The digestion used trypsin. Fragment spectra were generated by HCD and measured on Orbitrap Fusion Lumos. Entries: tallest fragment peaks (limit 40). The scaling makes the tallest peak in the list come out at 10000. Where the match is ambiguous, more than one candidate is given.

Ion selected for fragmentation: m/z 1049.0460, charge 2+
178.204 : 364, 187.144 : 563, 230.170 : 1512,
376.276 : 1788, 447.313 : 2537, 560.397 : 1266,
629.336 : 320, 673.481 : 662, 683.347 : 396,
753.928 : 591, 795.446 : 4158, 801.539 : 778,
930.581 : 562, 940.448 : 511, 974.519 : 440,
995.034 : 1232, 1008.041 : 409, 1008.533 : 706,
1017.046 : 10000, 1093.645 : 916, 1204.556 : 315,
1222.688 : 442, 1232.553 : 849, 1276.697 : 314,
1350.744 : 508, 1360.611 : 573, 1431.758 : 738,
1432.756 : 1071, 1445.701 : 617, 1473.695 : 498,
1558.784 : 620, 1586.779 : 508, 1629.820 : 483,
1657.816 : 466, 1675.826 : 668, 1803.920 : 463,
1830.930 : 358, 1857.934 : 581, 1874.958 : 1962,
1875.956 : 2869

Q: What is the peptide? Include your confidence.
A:
1. TLNDM[Oxidation]RQEYEQLIAK[TMT6plex] (99%)

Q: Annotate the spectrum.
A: {"a2": 187.144, "whole tag": 230.170, "y1": 376.276, "y2": 447.313, "y3": 560.397, "y4": 673.481, "b6-CH4SO": 683.347, "y10++": 753.928, "y5": 801.539, "y6": 930.581, "b8-CH4SO": 940.448, "precursor-CH4SO++": 1017.046, "y7": 1093.645, "y8": 1222.688, "b10-CH4SO": 1232.553, "y9": 1350.744, "b11-CH4SO": 1360.611, "b12-CH4SO": 1473.695, "b13-CH4SO": 1586.779, "b14-CH4SO": 1657.816}

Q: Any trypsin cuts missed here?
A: 1 altogether: after R6.